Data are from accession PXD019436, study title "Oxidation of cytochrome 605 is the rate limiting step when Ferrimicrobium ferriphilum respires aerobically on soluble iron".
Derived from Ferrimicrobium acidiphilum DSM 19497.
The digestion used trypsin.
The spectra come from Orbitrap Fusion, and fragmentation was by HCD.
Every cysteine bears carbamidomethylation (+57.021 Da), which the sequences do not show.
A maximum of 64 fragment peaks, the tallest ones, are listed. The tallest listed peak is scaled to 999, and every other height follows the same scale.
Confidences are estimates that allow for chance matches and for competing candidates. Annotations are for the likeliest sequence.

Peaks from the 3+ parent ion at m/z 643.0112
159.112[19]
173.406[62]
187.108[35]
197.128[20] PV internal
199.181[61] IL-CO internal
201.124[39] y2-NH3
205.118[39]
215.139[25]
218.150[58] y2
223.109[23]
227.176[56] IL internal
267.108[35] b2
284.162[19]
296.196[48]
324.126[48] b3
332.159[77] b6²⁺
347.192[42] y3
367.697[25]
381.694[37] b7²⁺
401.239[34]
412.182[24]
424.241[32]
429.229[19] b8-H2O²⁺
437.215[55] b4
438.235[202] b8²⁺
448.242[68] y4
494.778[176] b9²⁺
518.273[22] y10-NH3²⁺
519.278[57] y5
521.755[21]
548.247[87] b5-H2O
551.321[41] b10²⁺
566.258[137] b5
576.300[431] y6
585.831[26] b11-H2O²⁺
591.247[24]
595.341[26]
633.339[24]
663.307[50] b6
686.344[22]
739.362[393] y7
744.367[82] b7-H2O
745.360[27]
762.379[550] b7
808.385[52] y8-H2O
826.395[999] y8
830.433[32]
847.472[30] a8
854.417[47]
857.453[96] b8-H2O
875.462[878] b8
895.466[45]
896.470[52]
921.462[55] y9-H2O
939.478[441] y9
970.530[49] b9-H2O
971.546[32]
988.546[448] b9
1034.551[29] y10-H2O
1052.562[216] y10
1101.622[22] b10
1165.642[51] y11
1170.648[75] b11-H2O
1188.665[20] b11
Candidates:
  EHGIEPVILLSYGATEAK [0.99]
PTMs: none; Elemental formula: C87H139N21O28; Calculated mass: 1926.0098 Da; Precursor error: +1.0 ppm; Share of listed intensity explained: 90%; Protein: ATP phosphoribosyltransferase (hisG, A0A0D8FT84); Taxon: Ferrimicrobium acidiphilum; Order not shown by the fragments: E1-H2, A17-K18